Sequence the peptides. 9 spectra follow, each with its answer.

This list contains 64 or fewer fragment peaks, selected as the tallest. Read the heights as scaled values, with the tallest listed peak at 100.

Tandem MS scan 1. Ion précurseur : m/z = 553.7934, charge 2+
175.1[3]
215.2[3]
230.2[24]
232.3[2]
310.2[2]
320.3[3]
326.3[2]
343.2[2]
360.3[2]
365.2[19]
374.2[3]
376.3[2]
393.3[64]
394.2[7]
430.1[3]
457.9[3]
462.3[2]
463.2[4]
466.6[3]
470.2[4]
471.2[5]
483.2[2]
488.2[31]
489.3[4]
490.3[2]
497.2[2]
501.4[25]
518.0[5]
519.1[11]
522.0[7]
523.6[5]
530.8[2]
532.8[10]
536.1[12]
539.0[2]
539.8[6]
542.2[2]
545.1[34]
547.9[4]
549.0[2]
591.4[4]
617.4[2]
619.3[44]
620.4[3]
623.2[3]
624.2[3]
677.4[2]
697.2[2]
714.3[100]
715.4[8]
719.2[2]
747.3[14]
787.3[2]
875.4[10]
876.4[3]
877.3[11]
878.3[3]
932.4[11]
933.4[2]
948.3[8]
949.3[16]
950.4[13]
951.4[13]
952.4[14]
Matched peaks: 175.1 is y1; 343.2 is y3-NH3; 360.3 is y3; 365.2 is a1; 393.3 is b1; 394.2 is b1 isotope; 462.3 is a2; 470.2 is y4-H2O; 471.2 is y4-NH3; 488.2 is y4; 489.3 is y4 isotope; 490.3 is b2; 545.1 is precursor-H2O²⁺; 591.4 is a3; 619.3 is b3; 620.4 is b3 isotope; 714.3 is y6; 715.4 is y6 isotope; 747.3 is b4; 875.4 is b5; 876.4 is b5 isotope; 932.4 is b6; 933.4 is b6 isotope
What it could be:
  (tmt)-YPEQQGR [99%]
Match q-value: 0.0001

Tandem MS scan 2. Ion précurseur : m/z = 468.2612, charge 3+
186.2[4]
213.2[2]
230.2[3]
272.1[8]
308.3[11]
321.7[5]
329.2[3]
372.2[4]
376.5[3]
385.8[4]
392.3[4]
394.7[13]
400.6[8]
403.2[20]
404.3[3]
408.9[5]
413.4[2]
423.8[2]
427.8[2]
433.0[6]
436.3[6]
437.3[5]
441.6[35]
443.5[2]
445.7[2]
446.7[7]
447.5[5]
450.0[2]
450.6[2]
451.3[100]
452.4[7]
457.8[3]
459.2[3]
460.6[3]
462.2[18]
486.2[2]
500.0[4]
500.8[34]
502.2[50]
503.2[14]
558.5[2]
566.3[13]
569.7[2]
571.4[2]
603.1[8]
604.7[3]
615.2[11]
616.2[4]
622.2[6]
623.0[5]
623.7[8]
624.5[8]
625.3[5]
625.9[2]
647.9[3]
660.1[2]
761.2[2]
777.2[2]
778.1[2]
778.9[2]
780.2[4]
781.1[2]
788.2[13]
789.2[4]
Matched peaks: 272.1 is y2; 308.3 is y5²⁺; 372.2 is y6²⁺; 394.7 is b6²⁺; 400.6 is y7²⁺; 403.2 is y3; 404.3 is y3 isotope; 451.3 is b7²⁺; 462.2 is precursor-H2O³⁺; 500.8 is b8²⁺; 502.2 is y4; 503.2 is y4 isotope; 566.3 is b9²⁺; 603.1 is b4; 615.2 is y5; 616.2 is y5 isotope; 660.1 is b5; 788.2 is b6; 789.2 is b6 isotope
What it could be:
  (tmt)-GQTSGQIVMPR [99%]
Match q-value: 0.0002

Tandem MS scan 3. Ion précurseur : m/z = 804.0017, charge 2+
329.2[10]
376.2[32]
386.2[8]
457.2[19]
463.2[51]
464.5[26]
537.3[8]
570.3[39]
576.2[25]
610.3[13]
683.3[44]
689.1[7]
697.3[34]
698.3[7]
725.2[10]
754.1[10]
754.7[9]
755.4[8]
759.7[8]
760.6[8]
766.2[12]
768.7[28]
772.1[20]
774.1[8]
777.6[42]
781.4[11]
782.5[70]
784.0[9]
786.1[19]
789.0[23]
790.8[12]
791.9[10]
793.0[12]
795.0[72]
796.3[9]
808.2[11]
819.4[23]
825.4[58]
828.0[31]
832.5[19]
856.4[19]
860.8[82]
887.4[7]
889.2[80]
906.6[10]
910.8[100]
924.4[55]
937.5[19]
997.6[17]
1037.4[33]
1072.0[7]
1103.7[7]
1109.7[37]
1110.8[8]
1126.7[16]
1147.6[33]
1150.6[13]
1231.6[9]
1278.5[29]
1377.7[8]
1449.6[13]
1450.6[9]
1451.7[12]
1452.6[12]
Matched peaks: 329.2 is b1; 376.2 is y1; 386.2 is b2; 457.2 is b3; 463.2 is y2; 570.3 is b4; 610.3 is y3; 683.3 is b5; 697.3 is y4; 698.3 is y4 isotope; 782.5 is b6; 795.0 is precursor-H2O²⁺; 825.4 is y5; 910.8 is b7; 924.4 is y6; 997.6 is b8; 1037.4 is y7; 1126.7 is b9-H2O; 1150.6 is y8; 1231.6 is b10; 1278.5 is y10
What it could be:
  (tmt)-VGALLVQSFSK(tmt) [99%]
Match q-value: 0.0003

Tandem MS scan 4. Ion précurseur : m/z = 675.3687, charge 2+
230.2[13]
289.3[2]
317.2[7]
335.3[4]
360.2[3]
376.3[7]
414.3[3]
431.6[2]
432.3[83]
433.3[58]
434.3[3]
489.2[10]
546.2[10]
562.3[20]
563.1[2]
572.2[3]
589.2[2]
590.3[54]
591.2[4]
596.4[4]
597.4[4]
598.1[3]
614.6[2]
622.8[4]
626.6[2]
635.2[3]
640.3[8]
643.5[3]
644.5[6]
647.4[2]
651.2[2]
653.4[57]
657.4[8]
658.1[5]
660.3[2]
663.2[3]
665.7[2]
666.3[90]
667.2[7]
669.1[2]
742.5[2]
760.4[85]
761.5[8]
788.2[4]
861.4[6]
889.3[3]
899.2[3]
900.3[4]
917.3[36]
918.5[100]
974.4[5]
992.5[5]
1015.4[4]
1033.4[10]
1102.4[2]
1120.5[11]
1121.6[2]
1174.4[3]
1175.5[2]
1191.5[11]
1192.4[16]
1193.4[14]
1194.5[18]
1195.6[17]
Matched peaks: 289.3 is a1; 317.2 is b1; 376.3 is y1; 414.3 is b2-H2O; 432.3 is b2; 489.2 is b3; 562.3 is y3; 563.1 is y3 isotope; 572.2 is b4-H2O; 590.3 is b4; 591.2 is b4 isotope; 663.2 is y4; 666.3 is precursor-H2O²⁺; 742.5 is y5-H2O; 760.4 is y5; 761.5 is y5 isotope; 788.2 is b6; 861.4 is y6; 917.3 is b7; 918.5 is y7; 974.4 is b8; 1015.4 is y8-H2O; 1033.4 is y8
What it could be:
  (tmt)-SDGTPTEGK(tmt) [99%]
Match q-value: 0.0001

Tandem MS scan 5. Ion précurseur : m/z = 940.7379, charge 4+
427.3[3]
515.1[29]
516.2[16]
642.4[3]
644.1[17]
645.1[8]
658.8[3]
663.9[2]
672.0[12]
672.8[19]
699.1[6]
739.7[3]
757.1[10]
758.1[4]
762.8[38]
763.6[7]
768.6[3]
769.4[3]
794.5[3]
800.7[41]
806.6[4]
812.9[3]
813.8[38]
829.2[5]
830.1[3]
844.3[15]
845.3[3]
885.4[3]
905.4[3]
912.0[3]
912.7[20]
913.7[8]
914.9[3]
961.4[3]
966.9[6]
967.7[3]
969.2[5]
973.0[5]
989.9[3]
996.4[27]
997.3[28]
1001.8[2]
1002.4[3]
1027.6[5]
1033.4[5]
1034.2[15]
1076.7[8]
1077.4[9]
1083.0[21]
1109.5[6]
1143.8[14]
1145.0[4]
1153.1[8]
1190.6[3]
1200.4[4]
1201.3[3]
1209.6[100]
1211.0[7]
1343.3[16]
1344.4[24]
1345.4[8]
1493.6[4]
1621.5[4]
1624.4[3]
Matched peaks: 515.1 is y4; 644.1 is y5; 645.1 is y5 isotope; 757.1 is y6; 758.1 is y6 isotope; 762.8 is b12²⁺; 813.8 is b13²⁺; 844.3 is y7; 845.3 is y7 isotope; 912.7 is b15²⁺; 996.4 is b17²⁺ or a7; 1077.4 is b8-H2O; 1143.8 is b20-H2O²⁺ or b20-NH3²⁺; 1153.1 is b20²⁺; 1209.6 is b21²⁺; 1343.3 is y12
What it could be:
  (tmt)-RQQPIGDASTLQTPTPAPQSIPSDSLSLEPENR [90%]
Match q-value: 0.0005

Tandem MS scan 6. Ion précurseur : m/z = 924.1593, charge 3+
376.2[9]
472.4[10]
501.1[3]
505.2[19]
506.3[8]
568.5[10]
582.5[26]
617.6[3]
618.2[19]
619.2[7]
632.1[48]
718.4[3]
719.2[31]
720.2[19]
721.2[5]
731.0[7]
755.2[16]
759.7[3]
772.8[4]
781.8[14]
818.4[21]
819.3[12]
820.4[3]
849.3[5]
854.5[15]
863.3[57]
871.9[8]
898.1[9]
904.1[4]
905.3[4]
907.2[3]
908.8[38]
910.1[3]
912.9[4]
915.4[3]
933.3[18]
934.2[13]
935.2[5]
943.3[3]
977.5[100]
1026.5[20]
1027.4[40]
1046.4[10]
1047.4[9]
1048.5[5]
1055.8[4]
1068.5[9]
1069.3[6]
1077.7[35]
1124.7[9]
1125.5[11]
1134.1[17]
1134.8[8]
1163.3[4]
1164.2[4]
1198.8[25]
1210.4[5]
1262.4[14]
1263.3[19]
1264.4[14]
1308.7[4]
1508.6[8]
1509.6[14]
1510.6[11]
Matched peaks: 376.2 is y1; 472.4 is b6²⁺; 505.2 is y2; 506.3 is y2 isotope; 582.5 is b8²⁺; 618.2 is y3; 619.2 is y3 isotope; 632.1 is b9²⁺; 719.2 is y4; 720.2 is y4 isotope; 731.0 is b11²⁺; 755.2 is y11²⁺; 781.8 is b12²⁺; 818.4 is y5; 819.3 is y5 isotope; 863.3 is b13²⁺; 933.3 is y6; 934.2 is y6 isotope; 943.3 is b6; 977.5 is b15²⁺; 1026.5 is b16²⁺; 1046.4 is y7; 1047.4 is y7 isotope; 1068.5 is b17-NH3²⁺ or b17-H2O²⁺; 1134.1 is b18²⁺; 1163.3 is b8; 1262.4 is b9; 1508.6 is y11
What it could be:
  (tmt)-RQNGEEGYVPTTYIDVTLEK(tmt) [99%]
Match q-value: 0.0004

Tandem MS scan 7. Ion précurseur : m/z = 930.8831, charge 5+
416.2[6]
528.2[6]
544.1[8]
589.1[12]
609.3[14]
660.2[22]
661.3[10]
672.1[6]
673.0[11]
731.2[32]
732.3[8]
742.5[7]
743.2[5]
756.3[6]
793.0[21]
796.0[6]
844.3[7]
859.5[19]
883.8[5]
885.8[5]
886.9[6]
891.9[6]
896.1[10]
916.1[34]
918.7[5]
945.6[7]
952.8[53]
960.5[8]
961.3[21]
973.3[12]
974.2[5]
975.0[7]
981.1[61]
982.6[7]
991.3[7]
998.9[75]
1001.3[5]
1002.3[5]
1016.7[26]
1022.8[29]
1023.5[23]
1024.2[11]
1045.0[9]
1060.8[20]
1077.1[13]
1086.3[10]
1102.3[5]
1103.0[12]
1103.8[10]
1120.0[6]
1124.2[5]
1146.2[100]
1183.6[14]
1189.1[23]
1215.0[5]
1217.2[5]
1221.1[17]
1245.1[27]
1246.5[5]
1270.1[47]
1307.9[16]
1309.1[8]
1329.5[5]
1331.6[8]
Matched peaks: 528.2 is b3; 589.1 is y5; 609.3 is y11²⁺; 660.2 is y6; 661.3 is y6 isotope; 731.2 is y7; 732.3 is y7 isotope; 756.3 is b5; 793.0 is b12²⁺; 844.3 is y8; 973.3 is b7; 974.2 is b7 isotope; 991.3 is y9; 1022.8 is y26³⁺; 1086.3 is b8; 1102.3 is y10-H2O; 1146.2 is y29³⁺; 1189.1 is y30³⁺; 1270.1 is b30³⁺
What it could be:
  (tmt)-AQVLDC(cam)GLQEQLWPHMESLRPRPSVYIPEFIAANQTAR [90%]
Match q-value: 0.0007

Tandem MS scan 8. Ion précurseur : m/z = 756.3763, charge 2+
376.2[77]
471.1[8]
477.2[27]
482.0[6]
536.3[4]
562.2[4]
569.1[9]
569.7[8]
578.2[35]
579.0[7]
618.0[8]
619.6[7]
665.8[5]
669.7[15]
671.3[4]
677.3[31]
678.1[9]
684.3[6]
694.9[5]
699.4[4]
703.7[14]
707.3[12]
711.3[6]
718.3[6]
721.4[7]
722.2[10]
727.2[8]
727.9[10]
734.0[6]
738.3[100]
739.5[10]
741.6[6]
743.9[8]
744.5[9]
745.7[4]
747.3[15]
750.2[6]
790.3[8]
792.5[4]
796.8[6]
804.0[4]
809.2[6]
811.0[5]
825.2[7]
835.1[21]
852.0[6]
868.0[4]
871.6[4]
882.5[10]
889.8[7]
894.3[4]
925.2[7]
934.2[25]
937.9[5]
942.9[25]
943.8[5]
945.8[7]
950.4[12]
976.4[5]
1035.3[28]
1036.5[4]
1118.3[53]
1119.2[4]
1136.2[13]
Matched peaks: 376.2 is y1; 477.2 is y2; 562.2 is b4; 578.2 is y3; 669.7 is y9²⁺; 677.3 is y4; 678.1 is y4 isotope; 722.2 is b5; 747.3 is precursor-H2O²⁺; 790.3 is y5; 835.1 is b6; 934.2 is b7; 950.4 is y6; 1035.3 is b8; 1118.3 is b9-H2O; 1119.2 is b9-H2O isotope; 1136.2 is b9
What it could be:
  (ac)-MDC(cam)LC(cam)IVTTK(tmt) [99%]
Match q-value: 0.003

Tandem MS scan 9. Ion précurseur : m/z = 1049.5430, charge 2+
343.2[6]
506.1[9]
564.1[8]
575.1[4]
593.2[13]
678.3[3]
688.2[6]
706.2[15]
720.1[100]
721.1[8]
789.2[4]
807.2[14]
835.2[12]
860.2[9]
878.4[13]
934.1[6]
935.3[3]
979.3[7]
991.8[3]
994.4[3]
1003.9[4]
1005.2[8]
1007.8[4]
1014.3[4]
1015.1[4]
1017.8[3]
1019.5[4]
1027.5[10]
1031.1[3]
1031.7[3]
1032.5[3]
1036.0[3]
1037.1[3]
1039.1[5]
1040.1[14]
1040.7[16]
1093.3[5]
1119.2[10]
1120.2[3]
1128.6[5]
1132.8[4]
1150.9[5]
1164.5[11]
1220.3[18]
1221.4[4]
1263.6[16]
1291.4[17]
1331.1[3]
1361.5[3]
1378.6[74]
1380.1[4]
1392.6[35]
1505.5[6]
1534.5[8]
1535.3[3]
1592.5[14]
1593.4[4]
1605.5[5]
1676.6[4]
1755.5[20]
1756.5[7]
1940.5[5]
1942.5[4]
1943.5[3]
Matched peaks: 343.2 is b1; 506.1 is b2; 564.1 is y5; 575.1 is b3-H2O; 593.2 is b3; 678.3 is a4; 688.2 is b4-H2O; 706.2 is b4; 720.1 is y7; 721.1 is y7 isotope; 789.2 is b5-H2O; 807.2 is b5; 835.2 is y8; 860.2 is b6-H2O; 878.4 is b6; 934.1 is y9; 979.3 is b7; 1005.2 is y10; 1040.1 is precursor-H2O²⁺; 1093.3 is b8; 1119.2 is y11; 1120.2 is y11 isotope; 1164.5 is b9; 1220.3 is y12; 1221.4 is y12 isotope; 1263.6 is b10; 1291.4 is y13; 1361.5 is b11-NH3; 1378.6 is b11; 1392.6 is y14; 1505.5 is y15; 1534.5 is b13; 1535.3 is b13 isotope; 1592.5 is y16; 1593.4 is y16 isotope; 1605.5 is b14; 1676.6 is b15; 1755.5 is y17; 1756.5 is y17 isotope
What it could be:
  (tmt)-IYSITATNAVDGVAASC(cam)R [99%]
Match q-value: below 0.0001

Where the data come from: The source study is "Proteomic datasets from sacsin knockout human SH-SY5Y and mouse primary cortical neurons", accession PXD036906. The sample derives from Mus musculus. The study asks how loss of sacsin, the protein mutated in the inherited cerebellar ataxia ARSACS, causes cellular deficits. Sacsin knockout and wild type human SH-SY5Y cells and mouse primary cortical neurons were profiled by proteome, phosphoproteome, kinome and surfaceome analyses. The single run here is a TMT-multiplexed primary neuron proteome search result that combines both genotypes. Proteolysis was carried out with trypsin. Fragmentation used: CID. Fragments were measured at unit resolution, so match them within 0.5 m/z.